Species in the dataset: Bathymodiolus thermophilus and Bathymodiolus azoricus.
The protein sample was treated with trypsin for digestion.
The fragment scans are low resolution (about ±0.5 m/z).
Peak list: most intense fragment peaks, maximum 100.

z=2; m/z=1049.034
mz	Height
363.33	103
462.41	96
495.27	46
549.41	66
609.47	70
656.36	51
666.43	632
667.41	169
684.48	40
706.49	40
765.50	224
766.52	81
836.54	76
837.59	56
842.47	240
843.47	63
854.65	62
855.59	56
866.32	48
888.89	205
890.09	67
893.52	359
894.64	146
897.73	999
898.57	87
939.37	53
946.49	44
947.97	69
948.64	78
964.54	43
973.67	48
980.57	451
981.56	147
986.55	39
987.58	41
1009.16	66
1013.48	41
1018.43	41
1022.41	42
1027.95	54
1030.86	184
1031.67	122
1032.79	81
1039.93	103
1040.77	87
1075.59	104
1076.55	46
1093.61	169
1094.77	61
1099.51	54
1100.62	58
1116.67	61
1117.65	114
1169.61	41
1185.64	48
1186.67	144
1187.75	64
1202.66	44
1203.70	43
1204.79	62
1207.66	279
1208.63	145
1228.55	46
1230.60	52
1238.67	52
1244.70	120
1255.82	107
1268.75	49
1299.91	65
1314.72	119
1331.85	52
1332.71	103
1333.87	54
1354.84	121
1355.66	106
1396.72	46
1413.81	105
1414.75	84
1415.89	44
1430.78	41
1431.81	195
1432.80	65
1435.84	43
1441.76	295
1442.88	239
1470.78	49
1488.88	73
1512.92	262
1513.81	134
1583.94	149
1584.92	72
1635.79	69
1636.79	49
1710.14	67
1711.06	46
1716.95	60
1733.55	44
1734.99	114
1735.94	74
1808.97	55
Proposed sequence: N[Deamidated]STPLAASFNLSGAVGFVSTR
Chance of being right: 95%
Also possible: none
Explained intensity: 69% | Cleavages seen: 15 of 20 | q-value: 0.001 | Measured neutral mass: 2096.053 Da | Order taken from the database: N1-T3, P4-L5, S19-R21
Marked peaks:
363.33 y3
462.41 y4
609.47 y5
656.36 b7
666.43 y6
667.41 y6 iso1
765.50 y7
766.52 y7 iso1
836.54 y8
893.52 y9
894.64 y9 iso1
897.73 y18++
980.57 y10
981.56 y10 iso1
986.55 b10-H2O
987.58 b10-NH3
1039.93 prec-H2O++
1075.59 y11-H2O
1093.61 y11
1094.77 y11 iso1
1099.51 b11-H2O
1100.62 b11-NH3
1117.65 b11
1186.67 b12-H2O
1204.79 b12
1207.66 y12
1208.63 y12 iso1
1244.70 b13-NH3
1314.72 b14-H2O
1332.71 b14
1333.87 b14 iso1
1354.84 y13
1355.66 y13 iso1
1413.81 b15-H2O
1431.81 b15
1432.80 b15 iso1
1441.76 y14
1442.88 y14 iso1
1470.78 b16-H2O
1488.88 b16
1512.92 y15
1513.81 y15 iso1
1583.94 y16
1584.92 y16 iso1
1635.79 b17
1636.79 b17 iso1
1716.95 b18-H2O
1734.99 b18
1735.94 b18 iso1